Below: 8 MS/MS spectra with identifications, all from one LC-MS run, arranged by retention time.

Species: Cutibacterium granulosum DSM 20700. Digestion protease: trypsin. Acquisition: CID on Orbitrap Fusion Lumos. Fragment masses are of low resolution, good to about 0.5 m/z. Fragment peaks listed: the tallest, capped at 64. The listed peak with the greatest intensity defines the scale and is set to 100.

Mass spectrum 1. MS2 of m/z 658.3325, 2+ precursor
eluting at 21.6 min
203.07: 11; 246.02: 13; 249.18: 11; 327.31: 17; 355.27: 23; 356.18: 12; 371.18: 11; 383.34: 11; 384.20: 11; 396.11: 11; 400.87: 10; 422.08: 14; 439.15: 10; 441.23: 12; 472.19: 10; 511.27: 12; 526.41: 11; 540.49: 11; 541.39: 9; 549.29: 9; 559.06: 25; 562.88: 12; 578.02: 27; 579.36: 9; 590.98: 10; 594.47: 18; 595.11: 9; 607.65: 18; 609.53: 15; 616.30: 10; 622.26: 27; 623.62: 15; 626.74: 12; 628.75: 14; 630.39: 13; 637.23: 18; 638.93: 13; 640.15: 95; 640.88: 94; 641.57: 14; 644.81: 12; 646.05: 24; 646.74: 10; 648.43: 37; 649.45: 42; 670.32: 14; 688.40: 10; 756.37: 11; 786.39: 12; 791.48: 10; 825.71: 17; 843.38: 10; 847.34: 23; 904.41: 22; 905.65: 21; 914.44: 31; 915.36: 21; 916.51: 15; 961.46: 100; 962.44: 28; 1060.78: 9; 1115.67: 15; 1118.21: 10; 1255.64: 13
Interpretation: VVGVGGGGC[+57.0215]NAVNR
Est. probability: 90%
Error: +3.2 ppm
Matched intensity: 25%
Protein match: Cell division protein FtsZ (ftsZ, A0A9X5R4T2)
Protein positions: 15-28
Peak labels:
203.07: 11 [?]; 246.02: 13 [?]; 249.18: 11 [?]; 327.31: 17 [a4]; 355.27: 23 [b4]; 356.18: 12 [?]; 371.18: 11 [y3-NH3]; 383.34: 11 [?]; 384.20: 11 [a5]; 396.11: 11 [?]; 400.87: 10 [?]; 422.08: 14 [?]; 439.15: 10 [?]; 441.23: 12 [y4-H2O or a6]; 472.19: 10 [?]; 511.27: 12 [?]; 526.41: 11 [b7]; 540.49: 11 [?]; 541.39: 9 [?]; 549.29: 9 [?]; 559.06: 25 [?]; 562.88: 12 [?]; 578.02: 27 [?]; 579.36: 9 [?]; 590.98: 10 [?]; 594.47: 18 [?]; 595.11: 9 [?]; 607.65: 18 [?]; 609.53: 15 [?]; 616.30: 10 [?]; 622.26: 27 [?]; 623.62: 15 [?]; 626.74: 12 [?]; 628.75: 14 [?]; 630.39: 13 [?]; 637.23: 18 [?]; 638.93: 13 [?]; 640.15: 95 [?]; 640.88: 94 [?]; 641.57: 14 [?]; 644.81: 12 [?]; 646.05: 24 [?]; 646.74: 10 [?]; 648.43: 37 [?]; 649.45: 42 [parent-H2O^2]; 670.32: 14 [?]; 688.40: 10 [?]; 756.37: 11 [?]; 786.39: 12 [?]; 791.48: 10 [?]; 825.71: 17 [?]; 843.38: 10 [?]; 847.34: 23 [y8]; 904.41: 22 [y9]; 905.65: 21 [?]; 914.44: 31 [?]; 915.36: 21 [?]; 916.51: 15 [?]; 961.46: 100 [y10]; 962.44: 28 [y10 iso1]; 1060.78: 9 [?]; 1115.67: 15 [?]; 1118.21: 10 [?]; 1255.64: 13 [?]

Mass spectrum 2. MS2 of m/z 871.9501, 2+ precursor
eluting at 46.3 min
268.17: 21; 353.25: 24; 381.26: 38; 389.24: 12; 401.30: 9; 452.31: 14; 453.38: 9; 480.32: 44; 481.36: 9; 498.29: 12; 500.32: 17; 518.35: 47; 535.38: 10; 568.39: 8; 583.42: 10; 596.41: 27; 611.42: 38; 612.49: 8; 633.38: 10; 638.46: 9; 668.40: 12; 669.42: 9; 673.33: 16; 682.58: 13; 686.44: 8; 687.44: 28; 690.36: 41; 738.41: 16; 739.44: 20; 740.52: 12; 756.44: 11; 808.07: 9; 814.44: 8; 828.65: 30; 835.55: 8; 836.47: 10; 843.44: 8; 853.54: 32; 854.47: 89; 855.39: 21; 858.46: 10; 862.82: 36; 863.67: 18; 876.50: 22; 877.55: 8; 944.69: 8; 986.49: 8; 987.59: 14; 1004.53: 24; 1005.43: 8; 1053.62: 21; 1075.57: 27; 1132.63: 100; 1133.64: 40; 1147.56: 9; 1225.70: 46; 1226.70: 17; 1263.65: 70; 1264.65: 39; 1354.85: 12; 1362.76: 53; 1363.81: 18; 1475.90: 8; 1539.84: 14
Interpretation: PGIIVMGAQWGDEGKGK
Est. probability: 99%
Error: +2.0 ppm
Matched intensity: 70%
Protein match: Adenylosuccinate synthetase (purA, U1FC49)
Protein positions: 2-18
Peak labels:
268.17: 21 [b3]; 353.25: 24 [a4]; 381.26: 38 [b4]; 389.24: 12 [y4]; 401.30: 9 [?]; 452.31: 14 [a5]; 453.38: 9 [?]; 480.32: 44 [b5]; 481.36: 9 [b5 iso1]; 498.29: 12 [?]; 500.32: 17 [y5-H2O]; 518.35: 47 [y5]; 535.38: 10 [?]; 568.39: 8 [?]; 583.42: 10 [a6]; 596.41: 27 [?]; 611.42: 38 [b6]; 612.49: 8 [b6 iso1]; 633.38: 10 [y6]; 638.46: 9 [?]; 668.40: 12 [b7]; 669.42: 9 [?]; 673.33: 16 [y7-NH3]; 682.58: 13 [?]; 686.44: 8 [?]; 687.44: 28 [?]; 690.36: 41 [y7]; 738.41: 16 [y14^2]; 739.44: 20 [b8]; 740.52: 12 [b8 iso1]; 756.44: 11 [?]; 808.07: 9 [?]; 814.44: 8 [?]; 828.65: 30 [?]; 835.55: 8 [?]; 836.47: 10 [?]; 843.44: 8 [?]; 853.54: 32 [?]; 854.47: 89 [?]; 855.39: 21 [?]; 858.46: 10 [y8-H2O]; 862.82: 36 [parent-H2O^2]; 863.67: 18 [?]; 876.50: 22 [y8]; 877.55: 8 [y8 iso1]; 944.69: 8 [?]; 986.49: 8 [y9-H2O]; 987.59: 14 [?]; 1004.53: 24 [y9]; 1005.43: 8 [y9 iso1]; 1053.62: 21 [b10]; 1075.57: 27 [y10]; 1132.63: 100 [y11]; 1133.64: 40 [y11 iso1]; 1147.56: 9 [?]; 1225.70: 46 [b12]; 1226.70: 17 [b12 iso1]; 1263.65: 70 [y12]; 1264.65: 39 [y12 iso1]; 1354.85: 12 [?]; 1362.76: 53 [y13]; 1363.81: 18 [y13 iso1]; 1475.90: 8 [y14]; 1539.84: 14 [b15]

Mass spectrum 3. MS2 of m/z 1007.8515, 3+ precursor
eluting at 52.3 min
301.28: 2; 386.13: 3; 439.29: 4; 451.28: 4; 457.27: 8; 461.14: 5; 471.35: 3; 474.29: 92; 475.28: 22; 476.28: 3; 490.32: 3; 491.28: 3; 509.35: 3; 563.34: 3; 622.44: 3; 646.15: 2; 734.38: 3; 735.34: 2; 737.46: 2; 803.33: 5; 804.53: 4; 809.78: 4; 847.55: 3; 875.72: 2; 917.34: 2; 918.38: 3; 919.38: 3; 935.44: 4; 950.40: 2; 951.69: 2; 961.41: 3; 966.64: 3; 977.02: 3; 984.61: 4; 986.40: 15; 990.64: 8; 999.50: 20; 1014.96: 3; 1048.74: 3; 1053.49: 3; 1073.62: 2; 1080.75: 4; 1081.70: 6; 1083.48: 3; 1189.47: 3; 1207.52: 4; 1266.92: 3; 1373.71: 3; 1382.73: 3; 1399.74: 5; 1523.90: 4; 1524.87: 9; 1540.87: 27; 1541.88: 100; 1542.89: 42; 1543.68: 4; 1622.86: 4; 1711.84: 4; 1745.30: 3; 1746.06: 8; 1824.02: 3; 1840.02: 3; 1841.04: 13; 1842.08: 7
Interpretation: LHAEPGEKPNPNDHLGLHFDLTVPFAR
Est. probability: 90%
Error: +2.3 ppm
Matched intensity: 5%
Peak labels:
301.28: 2 [?]; 386.13: 3 [?]; 439.29: 4 [?]; 451.28: 4 [b4]; 457.27: 8 [?]; 461.14: 5 [?]; 471.35: 3 [?]; 474.29: 92 [?]; 475.28: 22 [?]; 476.28: 3 [?]; 490.32: 3 [y4]; 491.28: 3 [?]; 509.35: 3 [?]; 563.34: 3 [?]; 622.44: 3 [?]; 646.15: 2 [?]; 734.38: 3 [b7]; 735.34: 2 [?]; 737.46: 2 [?]; 803.33: 5 [?]; 804.53: 4 [?]; 809.78: 4 [?]; 847.55: 3 [?]; 875.72: 2 [?]; 917.34: 2 [?]; 918.38: 3 [y8]; 919.38: 3 [?]; 935.44: 4 [?]; 950.40: 2 [?]; 951.69: 2 [?]; 961.41: 3 [?]; 966.64: 3 [?]; 977.02: 3 [?]; 984.61: 4 [?]; 986.40: 15 [?]; 990.64: 8 [?]; 999.50: 20 [?]; 1014.96: 3 [?]; 1048.74: 3 [?]; 1053.49: 3 [?]; 1073.62: 2 [b10]; 1080.75: 4 [y19^2]; 1081.70: 6 [?]; 1083.48: 3 [?]; 1189.47: 3 [?]; 1207.52: 4 [?]; 1266.92: 3 [?]; 1373.71: 3 [?]; 1382.73: 3 [?]; 1399.74: 5 [b13]; 1523.90: 4 [?]; 1524.87: 9 [?]; 1540.87: 27 [?]; 1541.88: 100 [?]; 1542.89: 42 [?]; 1543.68: 4 [?]; 1622.86: 4 [y14]; 1711.84: 4 [?]; 1745.30: 3 [?]; 1746.06: 8 [?]; 1824.02: 3 [?]; 1840.02: 3 [?]; 1841.04: 13 [?]; 1842.08: 7 [?]

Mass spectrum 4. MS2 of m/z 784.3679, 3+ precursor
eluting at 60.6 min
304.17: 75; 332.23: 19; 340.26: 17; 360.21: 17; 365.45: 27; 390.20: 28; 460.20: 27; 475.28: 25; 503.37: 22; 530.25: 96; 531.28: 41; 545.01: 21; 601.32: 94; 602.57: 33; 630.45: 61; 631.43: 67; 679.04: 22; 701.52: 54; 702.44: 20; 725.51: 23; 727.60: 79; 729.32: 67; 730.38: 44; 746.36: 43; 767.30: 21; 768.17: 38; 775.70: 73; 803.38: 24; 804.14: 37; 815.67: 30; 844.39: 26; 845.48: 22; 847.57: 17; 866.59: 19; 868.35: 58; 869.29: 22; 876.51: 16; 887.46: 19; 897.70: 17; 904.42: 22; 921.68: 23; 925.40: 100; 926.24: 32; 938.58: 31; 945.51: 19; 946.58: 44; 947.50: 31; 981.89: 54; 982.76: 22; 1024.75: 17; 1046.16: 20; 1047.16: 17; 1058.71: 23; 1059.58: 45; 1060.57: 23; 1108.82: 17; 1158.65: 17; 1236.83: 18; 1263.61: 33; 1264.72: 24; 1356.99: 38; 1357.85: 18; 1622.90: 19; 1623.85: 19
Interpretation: YPELNEASPFDMIDKAPEER
Est. probability: 99%
Error: +1.3 ppm
Matched intensity: 45%
Protein match: Elongation factor Tu (tuf, A0A9X5LVN5)
Protein positions: 40-59
Peak labels:
304.17: 75 [y2]; 332.23: 19 [?]; 340.26: 17 [?]; 360.21: 17 [?]; 365.45: 27 [y6^2]; 390.20: 28 [b3]; 460.20: 27 [?]; 475.28: 25 [a4]; 503.37: 22 [b4]; 530.25: 96 [y4]; 531.28: 41 [y4 iso1]; 545.01: 21 [y9^2]; 601.32: 94 [y5]; 602.57: 33 [y10^2]; 630.45: 61 [?]; 631.43: 67 [?]; 679.04: 22 [?]; 701.52: 54 [?]; 702.44: 20 [?]; 725.51: 23 [?]; 727.60: 79 [?]; 729.32: 67 [y6]; 730.38: 44 [?]; 746.36: 43 [b6]; 767.30: 21 [?]; 768.17: 38 [y13^2]; 775.70: 73 [?]; 803.38: 24 [?]; 804.14: 37 [?]; 815.67: 30 [?]; 844.39: 26 [y7]; 845.48: 22 [?]; 847.57: 17 [?]; 866.59: 19 [?]; 868.35: 58 [y15^2]; 869.29: 22 [?]; 876.51: 16 [?]; 887.46: 19 [b8-NH3]; 897.70: 17 [?]; 904.42: 22 [b8]; 921.68: 23 [?]; 925.40: 100 [y16^2]; 926.24: 32 [?]; 938.58: 31 [?]; 945.51: 19 [?]; 946.58: 44 [?]; 947.50: 31 [?]; 981.89: 54 [y17^2]; 982.76: 22 [?]; 1024.75: 17 [b18^2]; 1046.16: 20 [y18^2]; 1047.16: 17 [?]; 1058.71: 23 [?]; 1059.58: 45 [?]; 1060.57: 23 [?]; 1108.82: 17 [?]; 1158.65: 17 [?]; 1236.83: 18 [?]; 1263.61: 33 [b11]; 1264.72: 24 [b11 iso1]; 1356.99: 38 [?]; 1357.85: 18 [?]; 1622.90: 19 [?]; 1623.85: 19 [?]

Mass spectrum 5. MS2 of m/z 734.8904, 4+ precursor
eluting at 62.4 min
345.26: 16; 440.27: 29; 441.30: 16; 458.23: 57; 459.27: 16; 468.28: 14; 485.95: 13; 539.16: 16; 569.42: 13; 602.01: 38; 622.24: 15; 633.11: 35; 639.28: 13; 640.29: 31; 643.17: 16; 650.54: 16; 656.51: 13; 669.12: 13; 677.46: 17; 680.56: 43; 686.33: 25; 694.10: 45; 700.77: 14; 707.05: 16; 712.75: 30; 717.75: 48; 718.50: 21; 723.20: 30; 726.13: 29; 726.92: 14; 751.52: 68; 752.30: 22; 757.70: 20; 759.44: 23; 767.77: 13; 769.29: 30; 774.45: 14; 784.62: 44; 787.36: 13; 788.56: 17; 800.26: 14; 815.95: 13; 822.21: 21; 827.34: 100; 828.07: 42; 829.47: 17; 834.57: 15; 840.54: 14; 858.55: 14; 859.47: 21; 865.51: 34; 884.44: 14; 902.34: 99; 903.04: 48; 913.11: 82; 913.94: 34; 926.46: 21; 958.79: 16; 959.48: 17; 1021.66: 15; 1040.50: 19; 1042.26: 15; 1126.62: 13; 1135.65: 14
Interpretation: LSSGIEVTAYIPGIGHNLQEHSM[+15.9949]VLVR
Est. probability: 90%
Error: +3.4 ppm
Matched intensity: 42%
Protein match: Small ribosomal subunit protein uS12 (rpsL, A0A9X5LUR3)
Protein positions: 57-83
Peak labels:
345.26: 16 [b4]; 440.27: 29 [b5-H2O]; 441.30: 16 [?]; 458.23: 57 [b5]; 459.27: 16 [b5 iso1]; 468.28: 14 [y4-H2O]; 485.95: 13 [?]; 539.16: 16 [?]; 569.42: 13 [?]; 602.01: 38 [y16^3]; 622.24: 15 [?]; 633.11: 35 [y5]; 639.28: 13 [?]; 640.29: 31 [?]; 643.17: 16 [?]; 650.54: 16 [?]; 656.51: 13 [?]; 669.12: 13 [?]; 677.46: 17 [?]; 680.56: 43 [?]; 686.33: 25 [b7]; 694.10: 45 [?]; 700.77: 14 [?]; 707.05: 16 [?]; 712.75: 30 [?]; 717.75: 48 [y19^3]; 718.50: 21 [?]; 723.20: 30 [?]; 726.13: 29 [?]; 726.92: 14 [?]; 751.52: 68 [?]; 752.30: 22 [?]; 757.70: 20 [?]; 759.44: 23 [a8 or y13-H2O^2]; 767.77: 13 [?]; 769.29: 30 [?]; 774.45: 14 [?]; 784.62: 44 [?]; 787.36: 13 [b8]; 788.56: 17 [?]; 800.26: 14 [?]; 815.95: 13 [?]; 822.21: 21 [?]; 827.34: 100 [y22^3]; 828.07: 42 [?]; 829.47: 17 [?]; 834.57: 15 [?]; 840.54: 14 [?]; 858.55: 14 [b9]; 859.47: 21 [?]; 865.51: 34 [?]; 884.44: 14 [?]; 902.34: 99 [y16^2]; 903.04: 48 [b18-H2O^2]; 913.11: 82 [y25^3]; 913.94: 34 [?]; 926.46: 21 [?]; 958.79: 16 [y17^2]; 959.48: 17 [?]; 1021.66: 15 [b10]; 1040.50: 19 [b20^2 or y18^2]; 1042.26: 15 [?]; 1126.62: 13 [?]; 1135.65: 14 [?]

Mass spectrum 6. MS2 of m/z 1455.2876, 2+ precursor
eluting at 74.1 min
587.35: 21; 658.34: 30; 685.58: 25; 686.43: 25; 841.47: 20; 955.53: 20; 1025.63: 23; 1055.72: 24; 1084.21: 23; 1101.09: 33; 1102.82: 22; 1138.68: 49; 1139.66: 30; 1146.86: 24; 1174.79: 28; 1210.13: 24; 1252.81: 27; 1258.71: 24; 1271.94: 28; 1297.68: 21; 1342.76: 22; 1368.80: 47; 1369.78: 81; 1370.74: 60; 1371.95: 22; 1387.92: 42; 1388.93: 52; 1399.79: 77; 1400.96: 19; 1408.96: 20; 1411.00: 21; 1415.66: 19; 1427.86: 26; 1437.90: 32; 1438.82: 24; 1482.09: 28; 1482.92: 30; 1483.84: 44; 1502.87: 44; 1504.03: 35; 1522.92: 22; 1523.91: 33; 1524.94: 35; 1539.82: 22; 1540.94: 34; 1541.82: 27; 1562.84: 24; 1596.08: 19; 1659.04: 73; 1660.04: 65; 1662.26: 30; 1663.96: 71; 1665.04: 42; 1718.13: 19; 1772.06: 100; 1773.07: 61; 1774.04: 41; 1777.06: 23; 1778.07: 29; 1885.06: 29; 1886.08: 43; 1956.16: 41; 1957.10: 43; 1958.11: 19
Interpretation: NKELQDIIAILGVDELSEEDKVIVAR
Est. probability: 90%
Error: -5.2 ppm
Matched intensity: 40%
Protein match: ATP synthase subunit beta (atpD, U1F213)
Protein positions: 388-413
Peak labels:
587.35: 21 [?]; 658.34: 30 [?]; 685.58: 25 [y6]; 686.43: 25 [?]; 841.47: 20 [b7]; 955.53: 20 [?]; 1025.63: 23 [b9]; 1055.72: 24 [b19^2]; 1084.21: 23 [?]; 1101.09: 33 [?]; 1102.82: 22 [?]; 1138.68: 49 [b10]; 1139.66: 30 [b10 iso1]; 1146.86: 24 [?]; 1174.79: 28 [?]; 1210.13: 24 [?]; 1252.81: 27 [?]; 1258.71: 24 [y11]; 1271.94: 28 [?]; 1297.68: 21 [?]; 1342.76: 22 [?]; 1368.80: 47 [?]; 1369.78: 81 [y12-H2O]; 1370.74: 60 [y12-H2O iso1]; 1371.95: 22 [?]; 1387.92: 42 [y12]; 1388.93: 52 [?]; 1399.79: 77 [?]; 1400.96: 19 [?]; 1408.96: 20 [?]; 1411.00: 21 [?]; 1415.66: 19 [?]; 1427.86: 26 [?]; 1437.90: 32 [?]; 1438.82: 24 [?]; 1482.09: 28 [?]; 1482.92: 30 [?]; 1483.84: 44 [?]; 1502.87: 44 [y13]; 1504.03: 35 [y13 iso1]; 1522.92: 22 [b14]; 1523.91: 33 [?]; 1524.94: 35 [?]; 1539.82: 22 [?]; 1540.94: 34 [?]; 1541.82: 27 [?]; 1562.84: 24 [?]; 1596.08: 19 [?]; 1659.04: 73 [y15]; 1660.04: 65 [y15 iso1]; 1662.26: 30 [?]; 1663.96: 71 [?]; 1665.04: 42 [?]; 1718.13: 19 [?]; 1772.06: 100 [y16]; 1773.07: 61 [y16 iso1]; 1774.04: 41 [?]; 1777.06: 23 [?]; 1778.07: 29 [?]; 1885.06: 29 [y17]; 1886.08: 43 [?]; 1956.16: 41 [y18]; 1957.10: 43 [y18 iso1]; 1958.11: 19 [?]

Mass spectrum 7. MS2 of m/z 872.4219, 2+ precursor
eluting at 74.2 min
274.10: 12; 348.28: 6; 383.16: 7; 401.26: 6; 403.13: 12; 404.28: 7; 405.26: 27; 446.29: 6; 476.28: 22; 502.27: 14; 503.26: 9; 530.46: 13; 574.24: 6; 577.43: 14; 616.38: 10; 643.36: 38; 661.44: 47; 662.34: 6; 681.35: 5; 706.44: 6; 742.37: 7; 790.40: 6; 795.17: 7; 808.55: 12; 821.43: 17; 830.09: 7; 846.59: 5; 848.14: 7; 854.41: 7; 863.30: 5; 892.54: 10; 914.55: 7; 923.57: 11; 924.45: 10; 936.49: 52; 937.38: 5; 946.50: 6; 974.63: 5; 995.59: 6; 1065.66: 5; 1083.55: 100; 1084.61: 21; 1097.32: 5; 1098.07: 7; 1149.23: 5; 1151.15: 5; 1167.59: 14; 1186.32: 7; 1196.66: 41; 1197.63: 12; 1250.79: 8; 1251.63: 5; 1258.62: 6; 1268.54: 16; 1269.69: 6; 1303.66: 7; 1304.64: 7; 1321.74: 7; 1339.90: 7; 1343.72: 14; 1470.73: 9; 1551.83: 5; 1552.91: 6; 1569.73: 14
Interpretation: SLAEFLFDDETAMVR
Est. probability: 99%
Error: +6.1 ppm
Matched intensity: 70%
Protein match: Chaperone protein ClpB (clpB, U1FBN0)
Protein positions: 618-632
Peak labels:
274.10: 12 [y2]; 348.28: 6 [?]; 383.16: 7 [b4-H2O]; 401.26: 6 [b4]; 403.13: 12 [?]; 404.28: 7 [?]; 405.26: 27 [y3]; 446.29: 6 [?]; 476.28: 22 [y4]; 502.27: 14 [?]; 503.26: 9 [?]; 530.46: 13 [b5-H2O]; 574.24: 6 [?]; 577.43: 14 [y5]; 616.38: 10 [?]; 643.36: 38 [b6-H2O]; 661.44: 47 [b6]; 662.34: 6 [b6 iso1]; 681.35: 5 [?]; 706.44: 6 [y6]; 742.37: 7 [?]; 790.40: 6 [b7-H2O]; 795.17: 7 [?]; 808.55: 12 [b7]; 821.43: 17 [y7]; 830.09: 7 [?]; 846.59: 5 [?]; 848.14: 7 [?]; 854.41: 7 [?]; 863.30: 5 [?]; 892.54: 10 [?]; 914.55: 7 [?]; 923.57: 11 [b8]; 924.45: 10 [?]; 936.49: 52 [y8]; 937.38: 5 [y8 iso1]; 946.50: 6 [?]; 974.63: 5 [?]; 995.59: 6 [?]; 1065.66: 5 [y9-H2O]; 1083.55: 100 [y9]; 1084.61: 21 [y9 iso1]; 1097.32: 5 [?]; 1098.07: 7 [?]; 1149.23: 5 [?]; 1151.15: 5 [?]; 1167.59: 14 [b10]; 1186.32: 7 [?]; 1196.66: 41 [y10]; 1197.63: 12 [y10 iso1]; 1250.79: 8 [?]; 1251.63: 5 [?]; 1258.62: 6 [?]; 1268.54: 16 [b11]; 1269.69: 6 [b11 iso1]; 1303.66: 7 [?]; 1304.64: 7 [?]; 1321.74: 7 [b12-H2O]; 1339.90: 7 [?]; 1343.72: 14 [y11]; 1470.73: 9 [b13]; 1551.83: 5 [b14-H2O]; 1552.91: 6 [?]; 1569.73: 14 [b14]

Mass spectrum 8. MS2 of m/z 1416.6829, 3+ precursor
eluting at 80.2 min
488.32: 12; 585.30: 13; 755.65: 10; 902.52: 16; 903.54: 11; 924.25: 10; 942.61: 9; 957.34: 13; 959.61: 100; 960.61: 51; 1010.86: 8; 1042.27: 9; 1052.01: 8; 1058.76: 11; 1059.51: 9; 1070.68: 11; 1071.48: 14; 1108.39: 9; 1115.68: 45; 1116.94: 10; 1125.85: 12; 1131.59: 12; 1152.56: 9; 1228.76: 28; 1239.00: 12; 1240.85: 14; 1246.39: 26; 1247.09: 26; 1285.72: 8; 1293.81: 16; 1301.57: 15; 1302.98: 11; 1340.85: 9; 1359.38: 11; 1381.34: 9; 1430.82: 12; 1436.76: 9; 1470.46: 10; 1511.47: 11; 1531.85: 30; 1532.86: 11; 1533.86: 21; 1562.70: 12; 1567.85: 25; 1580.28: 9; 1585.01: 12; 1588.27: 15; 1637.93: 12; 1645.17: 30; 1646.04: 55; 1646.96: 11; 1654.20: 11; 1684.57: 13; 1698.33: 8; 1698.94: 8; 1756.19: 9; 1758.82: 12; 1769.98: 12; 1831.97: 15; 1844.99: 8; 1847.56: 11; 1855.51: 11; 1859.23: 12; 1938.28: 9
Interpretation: GLAELLSSDHIDEDTWDDFETTLITSDLGVGPSTELVEK
Est. probability: 90%
Error: +2.3 ppm
Matched intensity: 40%
Protein match: Signal recognition particle receptor FtsY (ftsY, U1GES4)
Protein positions: 114-152
Peak labels:
488.32: 12 [y4]; 585.30: 13 [?]; 755.65: 10 [?]; 902.52: 16 [y8]; 903.54: 11 [y8 iso1]; 924.25: 10 [?]; 942.61: 9 [?]; 957.34: 13 [?]; 959.61: 100 [y9]; 960.61: 51 [y9 iso1]; 1010.86: 8 [?]; 1042.27: 9 [?]; 1052.01: 8 [?]; 1058.76: 11 [y10]; 1059.51: 9 [?]; 1070.68: 11 [?]; 1071.48: 14 [?]; 1108.39: 9 [?]; 1115.68: 45 [y11]; 1116.94: 10 [?]; 1125.85: 12 [?]; 1131.59: 12 [?]; 1152.56: 9 [?]; 1228.76: 28 [y12]; 1239.00: 12 [?]; 1240.85: 14 [?]; 1246.39: 26 [b22^2]; 1247.09: 26 [?]; 1285.72: 8 [?]; 1293.81: 16 [?]; 1301.57: 15 [?]; 1302.98: 11 [b23^2]; 1340.85: 9 [?]; 1359.38: 11 [b24^2]; 1381.34: 9 [?]; 1430.82: 12 [y14]; 1436.76: 9 [?]; 1470.46: 10 [?]; 1511.47: 11 [?]; 1531.85: 30 [y15]; 1532.86: 11 [y15 iso1]; 1533.86: 21 [?]; 1562.70: 12 [?]; 1567.85: 25 [?]; 1580.28: 9 [?]; 1585.01: 12 [?]; 1588.27: 15 [?]; 1637.93: 12 [?]; 1645.17: 30 [b30^2]; 1646.04: 55 [?]; 1646.96: 11 [?]; 1654.20: 11 [?]; 1684.57: 13 [?]; 1698.33: 8 [?]; 1698.94: 8 [?]; 1756.19: 9 [?]; 1758.82: 12 [?]; 1769.98: 12 [?]; 1831.97: 15 [?]; 1844.99: 8 [?]; 1847.56: 11 [?]; 1855.51: 11 [?]; 1859.23: 12 [?]; 1938.28: 9 [?]